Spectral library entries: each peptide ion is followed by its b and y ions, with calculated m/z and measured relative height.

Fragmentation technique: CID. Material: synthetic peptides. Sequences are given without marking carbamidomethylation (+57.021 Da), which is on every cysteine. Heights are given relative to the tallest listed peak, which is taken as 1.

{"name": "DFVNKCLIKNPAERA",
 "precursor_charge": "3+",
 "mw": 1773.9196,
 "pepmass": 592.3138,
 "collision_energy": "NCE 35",
 "ions": [[188.103, 0.01, "y3++"], [246.156, 0.06, "y2"], [263.103, 0.14, "b2"], [272.148, 0.07, "y5++"], [329.169, 0.08, "y6++"], [362.171, 0.04, "b3"], [375.199, 0.04, "y3"], [382.673, 0.02, "b6++"], [393.217, 0.14, "y7++"], [439.215, 0.02, "b7++"], [446.236, 0.07, "y4"], [449.759, 0.03, "y8++"], [476.214, 0.04, "b4"], [506.301, 0.03, "y9++"], [543.289, 1.00, "y5"], [559.805, 0.10, "b9++"], [586.316, 0.10, "y10++"], [604.309, 0.02, "b5"], [616.826, 0.29, "b10++"], [650.364, 0.14, "y11++"], [657.331, 0.75, "y6"], [665.353, 0.02, "b11++"], [700.871, 0.03, "b12++"], [707.385, 0.70, "y12++"], [756.919, 0.75, "y13++"], [764.340, 0.06, "b6"], [765.393, 0.05, "b13++"], [785.426, 0.24, "y7"], [830.454, 0.02, "y14++"], [843.443, 0.03, "b14++"], [877.424, 0.12, "b7"], [898.510, 0.03, "y8"], [990.508, 0.28, "b8"], [1011.595, 0.01, "y9"], [1118.603, 0.04, "b9"], [1171.625, 0.01, "y10"], [1232.646, 0.01, "b10"], [1299.720, 0.01, "y11"]]}

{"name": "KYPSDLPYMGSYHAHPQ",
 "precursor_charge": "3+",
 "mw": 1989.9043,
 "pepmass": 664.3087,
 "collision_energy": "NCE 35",
 "ions": [[195.113, 0.01, "b3++"], [244.129, 0.10, "y2"], [292.166, 0.06, "b2"], [295.146, 0.01, "y5++"], [296.142, 0.01, "b5++"], [376.677, 0.01, "y6++"], [381.188, 0.01, "y3"], [389.218, 0.01, "b3"], [401.211, 0.01, "b7++"], [420.193, 0.01, "y7++"], [448.704, 0.03, "y8++"], [452.225, 0.03, "y4"], [476.250, 0.01, "b4"], [482.742, 0.01, "b8++"], [514.224, 0.02, "y9++"], [548.263, 0.01, "b9++"], [576.773, 0.02, "b10++"], [589.284, 0.05, "y5"], [591.277, 0.04, "b5"], [595.756, 0.01, "y10++"], [620.289, 0.02, "b11++"], [644.282, 0.09, "y11++"], [700.824, 0.05, "y12++"], [704.361, 0.03, "b6"], [752.347, 0.03, "y6"], [758.338, 0.02, "y13++"], [770.350, 0.05, "b13++"], [801.414, 0.06, "b7"], [801.854, 0.06, "y14++"], [805.869, 0.02, "b14++"], [839.379, 0.03, "y7"], [850.380, 1.00, "y15++"], [874.398, 0.40, "b15++"], [896.401, 0.09, "y8"], [922.925, 0.19, "b16++"], [931.912, 0.43, "y16++"], [964.477, 0.04, "b8"], [1027.441, 0.02, "y9"], [1095.518, 0.01, "b9"], [1152.539, 0.01, "b10"], [1190.505, 0.01, "y10"], [1239.571, 0.01, "b11"], [1287.557, 0.06, "y11"], [1400.642, 0.01, "y12"], [1402.635, 0.01, "b12"], [1515.669, 0.01, "y13"], [1539.694, 0.01, "b13"], [1602.701, 0.01, "y14"], [1610.731, 0.01, "b14"]]}

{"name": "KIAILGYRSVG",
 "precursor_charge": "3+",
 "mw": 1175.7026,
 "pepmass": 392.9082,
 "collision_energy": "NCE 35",
 "ions": [[157.115, 0.01, "b3++"], [175.108, 0.01, "y2"], [213.657, 0.01, "b4++"], [242.186, 0.01, "b2"], [262.140, 0.03, "y3"], [270.199, 0.24, "b5++"], [291.156, 0.09, "y5++"], [298.710, 0.25, "b6++"], [313.223, 0.03, "b3"], [319.666, 0.49, "y6++"], [376.208, 0.20, "y7++"], [380.242, 0.07, "b7++"], [418.241, 0.12, "y4"], [426.307, 0.76, "b4"], [432.751, 0.01, "y8++"], [458.292, 0.09, "b8++"], [468.269, 0.02, "y9++"], [501.808, 0.15, "b9++"], [539.392, 0.33, "b5"], [551.343, 1.00, "b10++"], [581.304, 0.20, "y5"], [596.413, 0.11, "b6"], [638.326, 0.65, "y6"], [751.410, 0.01, "y7"], [759.476, 0.01, "b7"], [915.577, 0.01, "b8"], [1002.609, 0.01, "b9"]]}

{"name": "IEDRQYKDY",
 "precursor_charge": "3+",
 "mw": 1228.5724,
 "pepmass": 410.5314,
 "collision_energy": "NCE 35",
 "ions": [[182.081, 0.01, "y1"], [213.105, 0.01, "y3++"], [243.134, 0.08, "b2"], [257.635, 0.01, "b4++"], [294.637, 0.01, "y4++"], [297.108, 0.02, "y2"], [321.664, 0.01, "b5++"], [358.161, 0.01, "b3"], [425.203, 0.01, "y3"], [436.717, 0.05, "y6++"], [467.243, 0.01, "b7++"], [494.230, 0.80, "y7++"], [514.262, 0.01, "b4"], [524.757, 0.03, "b8++"], [558.751, 1.00, "y8++"], [588.266, 0.01, "y4"], [642.321, 0.01, "b5"], [716.325, 0.01, "y5"], [805.384, 0.01, "b6"]]}

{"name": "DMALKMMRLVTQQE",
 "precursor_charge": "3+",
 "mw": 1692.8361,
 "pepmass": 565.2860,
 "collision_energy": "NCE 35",
 "ions": [[247.075, 0.04, "b2"], [276.119, 0.06, "y2"], [280.149, 0.01, "b5++"], [318.112, 0.03, "b3"], [404.178, 0.02, "y3"], [411.190, 0.01, "b7++"], [431.196, 0.03, "b4"], [437.243, 0.01, "y7++"], [489.240, 0.06, "b8++"], [505.225, 0.10, "y4"], [545.782, 0.05, "b9++"], [559.291, 0.01, "b5"], [568.284, 0.01, "y9++"], [595.316, 0.29, "b10++"], [604.294, 0.02, "y5"], [632.331, 0.03, "y10++"], [645.840, 0.21, "b11++"], [688.873, 0.03, "y11++"], [690.331, 0.01, "b6"], [709.869, 0.59, "b12++"], [717.378, 0.04, "y6"], [724.392, 0.21, "y12++"], [773.899, 1.00, "b13++"], [821.372, 0.01, "b7"], [873.479, 0.01, "y7"], [977.473, 0.01, "b8"], [1004.519, 0.01, "y8"], [1090.557, 0.01, "b9"], [1135.560, 0.01, "y9"], [1189.625, 0.01, "b10"], [1263.655, 0.01, "y10"], [1290.673, 0.01, "b11"]]}

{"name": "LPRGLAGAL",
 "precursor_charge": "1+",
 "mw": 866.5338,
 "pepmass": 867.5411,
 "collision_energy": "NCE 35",
 "ions": [[260.160, 0.01, "y3"], [331.198, 0.01, "y4"], [367.245, 0.12, "b3"], [424.267, 0.01, "b4"], [444.282, 0.01, "y5"], [501.303, 0.01, "y6"], [537.351, 0.04, "b5"], [608.388, 0.04, "b6"], [657.404, 0.70, "y7"], [665.409, 0.06, "b7"], [736.446, 0.22, "b8"], [754.457, 1.00, "y8"]]}

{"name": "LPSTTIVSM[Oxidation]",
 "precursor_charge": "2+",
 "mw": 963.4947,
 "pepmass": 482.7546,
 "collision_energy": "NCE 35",
 "ions": [[166.053, 0.38, "y1"], [211.144, 0.08, "b2"], [253.085, 1.00, "y2"], [298.176, 0.01, "b3"], [352.154, 0.08, "y3"], [399.224, 0.06, "b4"], [465.238, 0.34, "y4"], [500.271, 0.02, "b5"], [566.285, 0.01, "y5"], [613.356, 0.07, "b6"], [667.333, 0.02, "y6"], [712.424, 0.74, "b7"], [754.365, 0.01, "y7"], [799.456, 0.22, "b8"], [851.418, 0.01, "y8"]]}

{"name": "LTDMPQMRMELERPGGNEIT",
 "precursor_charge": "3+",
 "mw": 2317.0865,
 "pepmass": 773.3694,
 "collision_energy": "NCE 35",
 "ions": [[215.139, 0.01, "b2"], [233.150, 0.01, "y2"], [330.166, 0.02, "b3"], [362.192, 0.01, "y3"], [422.220, 0.01, "y8++"], [461.206, 0.01, "b4"], [476.235, 0.01, "y4"], [486.741, 0.01, "y9++"], [487.233, 0.01, "b8++"], [533.257, 0.01, "y5"], [543.283, 0.01, "y10++"], [552.754, 0.01, "b9++"], [558.259, 0.01, "b5"], [590.278, 0.01, "y6"], [617.275, 0.02, "b10++"], [673.324, 0.02, "y12++"], [673.817, 0.02, "b11++"], [686.318, 0.01, "b6"], [687.331, 0.07, "y7"], [738.338, 0.04, "b12++"], [751.375, 0.02, "y13++"], [816.389, 0.22, "b13++"], [816.895, 0.22, "y14++"], [817.358, 0.05, "b7"], [843.432, 0.02, "y8"], [864.915, 0.01, "b14++"], [893.426, 0.01, "b15++"], [921.937, 0.02, "b16++"], [929.451, 0.16, "y16++"], [972.474, 0.01, "y9"], [973.459, 0.01, "b8"], [978.958, 0.02, "b17++"], [994.971, 0.04, "y17++"], [1043.479, 1.00, "b18++"], [1052.485, 0.15, "y18++"], [1085.559, 0.01, "y10"], [1100.021, 0.41, "b19++"], [1103.008, 0.03, "y19++"], [1104.500, 0.01, "b9"], [1214.601, 0.01, "y11"], [1233.542, 0.01, "b10"], [1345.642, 0.01, "y12"], [1346.627, 0.01, "b11"], [1475.669, 0.01, "b12"], [1501.743, 0.01, "y13"]]}